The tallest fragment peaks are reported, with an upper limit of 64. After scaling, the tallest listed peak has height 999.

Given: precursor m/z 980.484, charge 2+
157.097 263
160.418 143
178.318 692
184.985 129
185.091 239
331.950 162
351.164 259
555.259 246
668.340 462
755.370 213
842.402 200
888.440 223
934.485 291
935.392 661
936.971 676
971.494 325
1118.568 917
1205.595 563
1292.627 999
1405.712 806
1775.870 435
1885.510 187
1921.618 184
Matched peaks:
- y13, 1292.627
- y11, 1118.568
- y14, 1405.712
- y18++, 936.971
- y12, 1205.595
- b6, 668.340
- y17, 1775.870
- parent-H2O++, 971.494
- y9, 934.485
- a2, 157.097
- b4-H2O, 351.164
- b5, 555.259
- b2, 185.091
- y17++, 888.440
- b7, 755.370
- b8, 842.402
Call: SPPSWLSSPSPTTTTASQK
Assignment confidence: 90%
Mods: none
Monoisotopic mass: 1958.9585 Da
Share of listed intensity explained: 77%
Bonds covered: 7 of 18
Stretches of unproven order: P3-W5, P9-S10, P11-K19

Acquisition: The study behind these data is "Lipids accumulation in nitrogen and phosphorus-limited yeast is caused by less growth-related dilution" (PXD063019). Species listed for the study: Yarrowia lipolytica and Rhodotorula toruloides. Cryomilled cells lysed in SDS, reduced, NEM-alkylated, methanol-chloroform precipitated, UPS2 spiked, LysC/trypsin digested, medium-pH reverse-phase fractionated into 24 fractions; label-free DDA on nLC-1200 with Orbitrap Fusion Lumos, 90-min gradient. Conditions of this sample: strain: IFO0880; material: cells; method: label-free data-dependent acquisition, Orbitrap Fusion Lumos. Proteolysis: trypsin. Note that fragmentation was by HCD.